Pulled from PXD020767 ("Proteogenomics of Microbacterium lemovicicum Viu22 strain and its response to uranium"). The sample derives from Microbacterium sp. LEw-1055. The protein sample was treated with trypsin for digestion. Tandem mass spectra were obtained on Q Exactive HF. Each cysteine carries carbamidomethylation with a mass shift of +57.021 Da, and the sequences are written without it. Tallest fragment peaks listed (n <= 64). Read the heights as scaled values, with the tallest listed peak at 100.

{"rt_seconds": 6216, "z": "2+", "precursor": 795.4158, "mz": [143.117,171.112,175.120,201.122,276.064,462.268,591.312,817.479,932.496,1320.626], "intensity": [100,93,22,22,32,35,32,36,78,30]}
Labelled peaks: y1 (175.120), y4 (462.268), y5 (591.312), y7 (817.479), y8 (932.496), y11 (1320.626), b2 (171.112), a2 (143.117), internal SL (201.122), internal CD (276.064)
Suggested sequence: AVVCDLDLLESLSR
Match confidence: secure
Mods: only the fixed ones
Matched intensity: 100%
Cleavages seen: 7 of 13
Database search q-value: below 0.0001
Order not fixed by the main ion series: A1-V2, C4-L6, S11-S13